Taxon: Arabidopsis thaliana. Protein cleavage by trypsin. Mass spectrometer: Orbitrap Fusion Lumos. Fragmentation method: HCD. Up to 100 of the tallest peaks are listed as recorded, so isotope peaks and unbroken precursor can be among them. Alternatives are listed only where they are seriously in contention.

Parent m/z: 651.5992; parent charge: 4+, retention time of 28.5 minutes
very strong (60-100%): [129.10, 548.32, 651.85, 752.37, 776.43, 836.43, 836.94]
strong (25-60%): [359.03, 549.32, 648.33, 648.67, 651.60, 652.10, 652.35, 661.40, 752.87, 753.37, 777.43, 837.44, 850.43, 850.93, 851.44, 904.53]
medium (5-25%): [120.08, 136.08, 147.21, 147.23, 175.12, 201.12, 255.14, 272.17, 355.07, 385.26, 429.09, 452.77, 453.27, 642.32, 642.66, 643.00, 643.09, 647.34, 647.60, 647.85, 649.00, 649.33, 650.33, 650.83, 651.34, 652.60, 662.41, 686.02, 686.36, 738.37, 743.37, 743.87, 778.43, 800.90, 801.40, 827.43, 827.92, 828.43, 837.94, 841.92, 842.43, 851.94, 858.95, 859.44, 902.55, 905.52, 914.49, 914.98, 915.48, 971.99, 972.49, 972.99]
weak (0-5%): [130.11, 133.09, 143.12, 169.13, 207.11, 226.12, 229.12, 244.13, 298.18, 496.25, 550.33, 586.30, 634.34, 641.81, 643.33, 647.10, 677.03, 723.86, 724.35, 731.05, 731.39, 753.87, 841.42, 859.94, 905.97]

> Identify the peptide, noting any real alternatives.
QEDLRRPFEQFGPVKDIYLPR
ID confidence: 99%

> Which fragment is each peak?
y6 776.43; precursor++++ isotope 651.85; y4 548.32; b12++ 752.37; b14++ 850.43; b14++ isotope 850.93; b12++ isotope 752.87; precursor++++ 3rd isotope 652.35; precursor++++ 2nd isotope 652.10; b16+++ 648.33; y5 661.40; y6 isotope 777.43; precursor++++ 651.60; b12++ 2nd isotope 753.37; b14++ 2nd isotope 851.44; b16+++ isotope 648.67; y4 isotope 549.32; y7 904.53; b16+++ 2nd isotope 649.00; y2 272.17; y3 385.26; b5 642.32; F immonium 120.08; b16++ isotope 972.49; y5 isotope 662.41; b12-NH3++ 743.87; precursor-NH3++++ 647.34; precursor-NH3++++ isotope 647.60; DL-CO internal 201.12; y2-NH3 255.14; Y immonium 136.08; b15++ 914.49; b14-NH3++ 841.92; y7++ 452.77; b16+++ 3rd isotope 649.33; b16++ 2nd isotope 972.99; b16++ 971.99; y6 2nd isotope 778.43; b13++ 800.90; b13++ isotope 801.40; precursor-NH3++++ 2nd isotope 647.85; y7++ isotope 453.27; b17+++ 686.02; b17+++ isotope 686.36; b14++ 3rd isotope 851.94; y1 175.12; b12-H2O++ 743.37; b9++ 586.30; DL internal 229.12; b14-H2O++ 841.42; b12++ 3rd isotope 753.87; precursor-H2O++++ 647.10; b11++ 723.86; b15-NH3++ 905.97; b10-NH3++ 641.81; KD internal 244.13

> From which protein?
Serine/arginine-rich SC35-like splicing factor SCL30A (SCL30A, Q9LHP2), residues 50 to 70; the same sequence is also encoded elsewhere (other genes: 1).

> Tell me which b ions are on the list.
b5, b9, b11, b12, b13, b14, b15, b16 and b17.